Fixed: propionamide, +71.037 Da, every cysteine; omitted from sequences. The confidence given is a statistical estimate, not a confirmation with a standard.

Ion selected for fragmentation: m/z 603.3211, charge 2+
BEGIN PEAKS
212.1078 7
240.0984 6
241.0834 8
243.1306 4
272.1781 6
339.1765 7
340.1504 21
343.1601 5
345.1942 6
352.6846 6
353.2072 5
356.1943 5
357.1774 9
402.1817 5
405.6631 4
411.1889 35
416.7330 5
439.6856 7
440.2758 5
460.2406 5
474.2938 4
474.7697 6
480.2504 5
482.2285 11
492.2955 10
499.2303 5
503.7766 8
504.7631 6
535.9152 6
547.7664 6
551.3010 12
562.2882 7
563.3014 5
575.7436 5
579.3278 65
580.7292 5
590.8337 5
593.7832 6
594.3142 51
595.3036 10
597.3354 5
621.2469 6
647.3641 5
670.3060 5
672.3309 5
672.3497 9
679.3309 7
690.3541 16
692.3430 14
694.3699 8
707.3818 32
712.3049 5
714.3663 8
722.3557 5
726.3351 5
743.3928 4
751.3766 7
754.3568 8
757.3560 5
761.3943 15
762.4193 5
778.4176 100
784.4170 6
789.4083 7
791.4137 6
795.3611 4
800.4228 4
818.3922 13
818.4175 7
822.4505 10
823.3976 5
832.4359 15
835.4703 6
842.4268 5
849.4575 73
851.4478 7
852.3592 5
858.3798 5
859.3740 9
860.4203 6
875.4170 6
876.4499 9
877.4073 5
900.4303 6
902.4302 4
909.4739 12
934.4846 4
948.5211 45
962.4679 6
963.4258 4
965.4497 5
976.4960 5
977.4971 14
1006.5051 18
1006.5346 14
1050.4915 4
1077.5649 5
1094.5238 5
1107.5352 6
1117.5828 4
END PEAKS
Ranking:
1. QEVAAQSGFIR (confidence 0.99)
Modifications: none | Cleavages seen: 7 of 10 | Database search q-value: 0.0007 | Precursor neutral mass: 1204.628 Da | Peptide ends: one end was not made by the enzyme
Fragment annotation: 240.0984 b2-H2O; 241.0834 b2-NH3; 340.1504 b3-NH3; 345.1942 y6-H2O++; 357.1774 b3; 411.1889 b4-NH3; 474.7697 y9++; 482.2285 b5-NH3; 492.2955 y4; 562.2882 y5-NH3; 579.3278 y5; 594.3142 p-H2O++; 690.3541 y6-NH3; 707.3818 y6; 761.3943 y7-NH3; 778.4176 y7; 832.4359 y8-NH3; 849.4575 y8; 900.4303 b9-H2O; 948.5211 y9; 1077.5649 y10

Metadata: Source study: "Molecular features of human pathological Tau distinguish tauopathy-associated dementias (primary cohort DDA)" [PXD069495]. Sample organism: Homo sapiens. Sample details: material: cerebral cortex; clinical group: Alzheimer disease; extract: sarkosyl-insoluble fraction. Digestion enzyme: trypsin. The instrument used was timsTOF Pro.